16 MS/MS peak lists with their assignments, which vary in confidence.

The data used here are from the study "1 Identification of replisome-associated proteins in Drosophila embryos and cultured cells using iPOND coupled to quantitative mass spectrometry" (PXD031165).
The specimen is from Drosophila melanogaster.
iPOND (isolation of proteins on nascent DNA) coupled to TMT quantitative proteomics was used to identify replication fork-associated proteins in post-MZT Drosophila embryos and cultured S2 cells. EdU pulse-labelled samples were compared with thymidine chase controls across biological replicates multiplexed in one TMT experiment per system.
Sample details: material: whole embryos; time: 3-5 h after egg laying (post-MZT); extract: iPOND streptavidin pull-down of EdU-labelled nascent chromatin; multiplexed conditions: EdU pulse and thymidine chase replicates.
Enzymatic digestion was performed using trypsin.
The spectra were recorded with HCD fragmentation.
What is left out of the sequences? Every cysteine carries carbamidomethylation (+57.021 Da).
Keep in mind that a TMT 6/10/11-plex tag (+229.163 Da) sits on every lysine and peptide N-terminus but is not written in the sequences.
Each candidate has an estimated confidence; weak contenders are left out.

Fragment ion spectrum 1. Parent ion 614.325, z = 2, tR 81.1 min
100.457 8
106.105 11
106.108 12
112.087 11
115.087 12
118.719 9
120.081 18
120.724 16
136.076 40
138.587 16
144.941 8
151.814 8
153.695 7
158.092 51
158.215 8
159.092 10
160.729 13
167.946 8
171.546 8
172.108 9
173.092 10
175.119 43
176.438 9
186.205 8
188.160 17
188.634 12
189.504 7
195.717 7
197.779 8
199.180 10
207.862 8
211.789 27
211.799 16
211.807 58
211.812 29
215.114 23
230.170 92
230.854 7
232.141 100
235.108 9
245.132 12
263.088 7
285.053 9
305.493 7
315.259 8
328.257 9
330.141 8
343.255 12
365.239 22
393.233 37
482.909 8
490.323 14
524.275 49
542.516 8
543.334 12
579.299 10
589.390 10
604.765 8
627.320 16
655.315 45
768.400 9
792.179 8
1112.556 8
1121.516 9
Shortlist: {"YMMLIDGR": 0.80}
Peak identities:
m/z 112.09: imm R-NH3
m/z 136.08: imm Y
m/z 158.09: y1-NH3
m/z 175.12: y1
m/z 215.11: y2-NH3
m/z 230.17: cleaved tag
m/z 232.14: y2
m/z 330.14: y3-NH3
m/z 365.24: a1
m/z 393.23: b1
m/z 524.28: b2
m/z 627.32: a3
m/z 655.32: b3
m/z 768.40: b4

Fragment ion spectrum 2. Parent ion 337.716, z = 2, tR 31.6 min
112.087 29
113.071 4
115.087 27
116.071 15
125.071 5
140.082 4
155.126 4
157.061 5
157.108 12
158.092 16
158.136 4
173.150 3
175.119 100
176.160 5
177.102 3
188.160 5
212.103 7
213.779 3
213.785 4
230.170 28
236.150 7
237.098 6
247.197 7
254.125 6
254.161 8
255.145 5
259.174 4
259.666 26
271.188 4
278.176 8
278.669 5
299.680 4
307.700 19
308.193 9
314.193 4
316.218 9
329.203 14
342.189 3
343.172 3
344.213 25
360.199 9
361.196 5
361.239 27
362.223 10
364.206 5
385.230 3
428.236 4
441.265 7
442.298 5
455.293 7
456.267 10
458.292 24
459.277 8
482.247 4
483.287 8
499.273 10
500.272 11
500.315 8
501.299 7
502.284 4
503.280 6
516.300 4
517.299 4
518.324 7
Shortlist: none found

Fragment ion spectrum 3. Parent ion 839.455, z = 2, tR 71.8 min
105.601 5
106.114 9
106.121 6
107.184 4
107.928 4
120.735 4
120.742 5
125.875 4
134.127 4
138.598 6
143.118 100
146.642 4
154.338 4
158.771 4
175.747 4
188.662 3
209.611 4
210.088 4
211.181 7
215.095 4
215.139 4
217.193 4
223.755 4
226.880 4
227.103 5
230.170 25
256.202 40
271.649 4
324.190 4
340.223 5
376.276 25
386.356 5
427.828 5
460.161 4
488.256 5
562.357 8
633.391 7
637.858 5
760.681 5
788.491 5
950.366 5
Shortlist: no peptide assigned

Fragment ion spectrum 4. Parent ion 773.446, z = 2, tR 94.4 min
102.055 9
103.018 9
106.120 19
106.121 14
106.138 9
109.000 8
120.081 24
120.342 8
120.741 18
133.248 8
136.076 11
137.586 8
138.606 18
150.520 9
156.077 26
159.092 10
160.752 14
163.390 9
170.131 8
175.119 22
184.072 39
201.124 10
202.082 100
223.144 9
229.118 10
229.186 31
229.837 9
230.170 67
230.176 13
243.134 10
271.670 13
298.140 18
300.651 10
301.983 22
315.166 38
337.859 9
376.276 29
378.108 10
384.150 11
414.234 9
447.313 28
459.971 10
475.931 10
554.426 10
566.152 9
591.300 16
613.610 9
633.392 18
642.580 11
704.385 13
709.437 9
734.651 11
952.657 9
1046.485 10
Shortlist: unidentified

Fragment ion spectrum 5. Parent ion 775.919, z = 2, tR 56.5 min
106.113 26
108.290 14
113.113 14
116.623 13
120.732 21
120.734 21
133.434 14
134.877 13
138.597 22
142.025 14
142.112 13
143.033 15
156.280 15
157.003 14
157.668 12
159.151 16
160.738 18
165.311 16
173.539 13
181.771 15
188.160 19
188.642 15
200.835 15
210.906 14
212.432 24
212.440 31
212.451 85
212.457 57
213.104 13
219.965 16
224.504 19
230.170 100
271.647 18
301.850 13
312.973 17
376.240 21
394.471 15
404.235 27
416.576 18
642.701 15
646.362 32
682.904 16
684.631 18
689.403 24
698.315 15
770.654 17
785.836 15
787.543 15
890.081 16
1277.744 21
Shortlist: {"SSIESEPSEK": 0.45}
Peak identities:
m/z 230.17: cleaved tag
m/z 376.24: a2
m/z 404.24: b2
m/z 646.36: b4
m/z 689.40: y4

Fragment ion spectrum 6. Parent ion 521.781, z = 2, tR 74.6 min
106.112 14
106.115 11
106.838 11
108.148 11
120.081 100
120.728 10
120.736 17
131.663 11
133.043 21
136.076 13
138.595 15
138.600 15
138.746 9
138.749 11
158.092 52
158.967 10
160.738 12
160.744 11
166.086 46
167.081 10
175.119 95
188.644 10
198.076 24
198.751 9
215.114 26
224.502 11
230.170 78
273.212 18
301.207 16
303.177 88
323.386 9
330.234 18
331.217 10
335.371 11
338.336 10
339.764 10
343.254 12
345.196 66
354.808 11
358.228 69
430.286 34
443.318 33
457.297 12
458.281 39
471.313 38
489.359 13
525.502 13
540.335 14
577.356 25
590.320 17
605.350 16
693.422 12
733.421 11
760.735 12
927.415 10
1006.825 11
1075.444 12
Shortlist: none found

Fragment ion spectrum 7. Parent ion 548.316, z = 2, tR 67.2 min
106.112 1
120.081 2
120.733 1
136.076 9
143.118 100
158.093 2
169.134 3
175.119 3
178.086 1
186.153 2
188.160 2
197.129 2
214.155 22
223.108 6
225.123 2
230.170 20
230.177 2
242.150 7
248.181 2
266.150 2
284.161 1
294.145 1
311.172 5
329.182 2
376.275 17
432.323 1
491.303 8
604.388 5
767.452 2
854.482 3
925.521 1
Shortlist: unknown

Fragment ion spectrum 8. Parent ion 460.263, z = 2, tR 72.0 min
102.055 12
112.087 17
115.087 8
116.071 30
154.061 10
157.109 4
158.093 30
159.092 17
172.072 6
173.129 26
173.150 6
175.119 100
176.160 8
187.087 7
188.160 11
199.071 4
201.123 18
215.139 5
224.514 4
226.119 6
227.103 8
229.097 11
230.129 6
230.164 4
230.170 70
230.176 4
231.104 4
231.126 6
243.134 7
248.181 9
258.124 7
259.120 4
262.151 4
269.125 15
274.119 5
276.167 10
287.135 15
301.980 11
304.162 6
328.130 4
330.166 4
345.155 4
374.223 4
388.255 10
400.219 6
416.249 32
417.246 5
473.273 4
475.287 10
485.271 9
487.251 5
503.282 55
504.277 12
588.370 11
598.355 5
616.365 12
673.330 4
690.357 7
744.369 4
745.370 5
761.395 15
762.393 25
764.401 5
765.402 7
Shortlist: no confident match

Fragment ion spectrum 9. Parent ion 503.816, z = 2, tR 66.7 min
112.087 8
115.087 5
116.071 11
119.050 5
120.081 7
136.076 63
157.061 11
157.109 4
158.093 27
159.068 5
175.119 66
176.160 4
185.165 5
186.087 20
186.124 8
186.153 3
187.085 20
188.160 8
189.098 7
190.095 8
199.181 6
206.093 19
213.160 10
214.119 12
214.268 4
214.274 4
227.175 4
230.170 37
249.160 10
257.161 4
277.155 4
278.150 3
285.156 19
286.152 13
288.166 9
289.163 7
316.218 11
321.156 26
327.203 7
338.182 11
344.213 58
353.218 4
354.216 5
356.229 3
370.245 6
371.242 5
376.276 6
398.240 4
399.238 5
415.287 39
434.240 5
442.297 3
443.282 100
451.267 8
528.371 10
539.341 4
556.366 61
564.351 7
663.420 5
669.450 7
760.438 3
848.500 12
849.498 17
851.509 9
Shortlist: no confident match

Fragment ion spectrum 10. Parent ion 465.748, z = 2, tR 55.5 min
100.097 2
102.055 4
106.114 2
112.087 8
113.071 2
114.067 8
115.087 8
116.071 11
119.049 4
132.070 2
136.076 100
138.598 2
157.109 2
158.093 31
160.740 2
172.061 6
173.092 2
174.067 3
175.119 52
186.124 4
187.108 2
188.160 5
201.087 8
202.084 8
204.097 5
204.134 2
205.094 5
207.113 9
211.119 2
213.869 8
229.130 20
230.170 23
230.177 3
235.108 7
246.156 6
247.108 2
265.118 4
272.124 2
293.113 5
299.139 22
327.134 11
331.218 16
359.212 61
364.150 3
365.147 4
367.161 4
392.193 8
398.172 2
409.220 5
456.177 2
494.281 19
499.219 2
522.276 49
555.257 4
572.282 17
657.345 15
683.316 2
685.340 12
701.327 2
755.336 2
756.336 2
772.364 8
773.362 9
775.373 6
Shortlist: unassigned

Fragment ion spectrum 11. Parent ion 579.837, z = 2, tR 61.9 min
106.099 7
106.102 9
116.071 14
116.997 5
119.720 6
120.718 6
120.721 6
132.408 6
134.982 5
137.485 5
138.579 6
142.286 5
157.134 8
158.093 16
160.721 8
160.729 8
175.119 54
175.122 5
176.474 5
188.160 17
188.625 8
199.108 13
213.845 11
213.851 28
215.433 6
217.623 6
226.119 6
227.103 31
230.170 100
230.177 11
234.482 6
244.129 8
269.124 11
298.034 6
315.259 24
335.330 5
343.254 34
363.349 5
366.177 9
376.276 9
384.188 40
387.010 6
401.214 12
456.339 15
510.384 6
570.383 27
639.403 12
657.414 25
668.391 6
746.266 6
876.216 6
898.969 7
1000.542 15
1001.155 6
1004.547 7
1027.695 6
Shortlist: {"LINSTPER": 0.75}
Peak identities:
m/z 158.09: y1-NH3
m/z 175.12: y1
m/z 230.17: cleaved tag
m/z 315.26: a1
m/z 343.25: b1
m/z 384.19: y3-NH3
m/z 401.21: y3
m/z 456.34: b2
m/z 570.38: b3
m/z 639.40: b4-H2O
m/z 657.41: b4

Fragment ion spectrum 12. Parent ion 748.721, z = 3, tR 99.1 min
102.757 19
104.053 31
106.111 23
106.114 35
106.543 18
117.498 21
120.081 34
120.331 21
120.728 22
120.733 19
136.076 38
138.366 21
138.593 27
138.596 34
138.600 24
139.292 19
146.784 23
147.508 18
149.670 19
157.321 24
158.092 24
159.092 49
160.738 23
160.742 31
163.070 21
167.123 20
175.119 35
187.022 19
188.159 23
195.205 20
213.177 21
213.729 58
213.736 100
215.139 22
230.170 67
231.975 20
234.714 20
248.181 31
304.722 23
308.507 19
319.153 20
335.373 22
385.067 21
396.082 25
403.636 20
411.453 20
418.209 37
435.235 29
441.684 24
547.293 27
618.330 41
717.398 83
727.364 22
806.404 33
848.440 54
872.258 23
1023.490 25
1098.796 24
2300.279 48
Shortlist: not identified

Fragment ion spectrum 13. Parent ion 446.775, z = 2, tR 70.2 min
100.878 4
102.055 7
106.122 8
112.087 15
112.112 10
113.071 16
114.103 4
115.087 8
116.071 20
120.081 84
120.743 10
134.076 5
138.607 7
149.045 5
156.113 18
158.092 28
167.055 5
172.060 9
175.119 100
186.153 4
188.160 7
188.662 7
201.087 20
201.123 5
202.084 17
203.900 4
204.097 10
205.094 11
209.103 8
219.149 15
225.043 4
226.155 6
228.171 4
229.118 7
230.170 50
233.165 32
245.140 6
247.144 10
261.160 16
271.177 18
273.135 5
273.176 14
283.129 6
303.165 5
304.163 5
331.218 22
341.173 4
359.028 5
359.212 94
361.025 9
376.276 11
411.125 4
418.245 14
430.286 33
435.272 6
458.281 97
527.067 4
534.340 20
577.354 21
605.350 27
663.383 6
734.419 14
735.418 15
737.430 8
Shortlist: unassigned

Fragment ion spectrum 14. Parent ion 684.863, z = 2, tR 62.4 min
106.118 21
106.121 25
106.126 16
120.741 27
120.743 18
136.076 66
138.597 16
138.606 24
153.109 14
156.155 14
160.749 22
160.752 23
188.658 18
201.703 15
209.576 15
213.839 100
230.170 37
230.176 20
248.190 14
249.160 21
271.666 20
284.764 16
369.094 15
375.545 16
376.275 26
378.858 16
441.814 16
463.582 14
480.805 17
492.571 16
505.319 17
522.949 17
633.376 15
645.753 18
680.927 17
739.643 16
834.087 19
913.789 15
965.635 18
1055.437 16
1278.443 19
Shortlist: unknown

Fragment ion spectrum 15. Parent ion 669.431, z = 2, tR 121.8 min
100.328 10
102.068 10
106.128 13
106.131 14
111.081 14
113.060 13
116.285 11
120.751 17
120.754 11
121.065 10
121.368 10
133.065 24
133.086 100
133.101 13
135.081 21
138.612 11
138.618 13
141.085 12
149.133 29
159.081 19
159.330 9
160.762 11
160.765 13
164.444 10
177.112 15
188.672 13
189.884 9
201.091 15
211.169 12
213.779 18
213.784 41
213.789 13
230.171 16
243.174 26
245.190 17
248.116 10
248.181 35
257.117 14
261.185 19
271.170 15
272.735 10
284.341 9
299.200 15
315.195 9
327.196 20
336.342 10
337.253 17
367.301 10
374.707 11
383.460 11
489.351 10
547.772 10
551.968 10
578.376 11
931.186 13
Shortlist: unidentified

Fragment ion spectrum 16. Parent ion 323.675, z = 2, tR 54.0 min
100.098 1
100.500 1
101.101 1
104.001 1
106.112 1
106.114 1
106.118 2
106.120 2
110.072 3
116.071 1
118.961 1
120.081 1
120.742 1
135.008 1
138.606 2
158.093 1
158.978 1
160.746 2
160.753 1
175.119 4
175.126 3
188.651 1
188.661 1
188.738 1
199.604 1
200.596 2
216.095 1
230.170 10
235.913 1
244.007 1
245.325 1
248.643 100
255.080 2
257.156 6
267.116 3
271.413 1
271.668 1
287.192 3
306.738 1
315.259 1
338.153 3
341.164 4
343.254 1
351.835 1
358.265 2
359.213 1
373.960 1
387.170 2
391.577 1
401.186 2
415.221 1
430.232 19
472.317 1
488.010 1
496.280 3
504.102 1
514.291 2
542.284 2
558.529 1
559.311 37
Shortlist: no peptide assigned